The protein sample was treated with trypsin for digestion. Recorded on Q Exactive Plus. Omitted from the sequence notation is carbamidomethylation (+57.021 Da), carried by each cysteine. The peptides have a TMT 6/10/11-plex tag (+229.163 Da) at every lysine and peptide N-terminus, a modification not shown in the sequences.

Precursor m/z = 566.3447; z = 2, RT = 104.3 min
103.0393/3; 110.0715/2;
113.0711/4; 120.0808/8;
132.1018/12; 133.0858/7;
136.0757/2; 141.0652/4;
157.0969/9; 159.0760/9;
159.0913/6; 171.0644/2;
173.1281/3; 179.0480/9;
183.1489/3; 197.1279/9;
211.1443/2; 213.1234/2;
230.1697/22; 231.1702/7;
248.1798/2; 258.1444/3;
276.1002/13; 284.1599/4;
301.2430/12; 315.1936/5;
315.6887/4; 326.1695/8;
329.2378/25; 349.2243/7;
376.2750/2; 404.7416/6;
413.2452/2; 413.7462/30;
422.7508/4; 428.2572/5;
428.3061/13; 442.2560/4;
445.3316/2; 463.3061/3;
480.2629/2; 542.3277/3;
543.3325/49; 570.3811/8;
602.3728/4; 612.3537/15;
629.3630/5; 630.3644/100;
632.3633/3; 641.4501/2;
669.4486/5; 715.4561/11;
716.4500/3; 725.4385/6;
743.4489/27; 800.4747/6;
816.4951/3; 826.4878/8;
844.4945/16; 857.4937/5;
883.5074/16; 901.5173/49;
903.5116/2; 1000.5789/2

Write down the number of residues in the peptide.
Number of residues: 9.

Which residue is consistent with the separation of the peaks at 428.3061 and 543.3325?
The gap is 115.0264, which matches aspartate (D), residue mass 115.0269.

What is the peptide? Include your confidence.
VVDSLTGVL (99%)

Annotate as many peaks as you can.
132.10 -> y1 | 231.17 -> y2 | 329.24 -> b1 | 428.31 -> b2 | 543.33 -> b3 | 630.36 -> b4 | 743.45 -> b5 | 844.49 -> b6 | 901.52 -> b7 | 1000.58 -> b8 | 612.35 -> b4-H2O | 725.44 -> b5-H2O | 826.49 -> b6-H2O | 883.51 -> b7-H2O | 301.24 -> a1 | 602.37 -> a4 | 715.46 -> a5 | 816.50 -> a6 | 141.07 -> internal TG-H2O | 157.10 -> internal GV | 159.08 -> internal TG | 258.14 -> internal TGV | 230.17 -> whole tag

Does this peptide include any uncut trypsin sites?
Zero.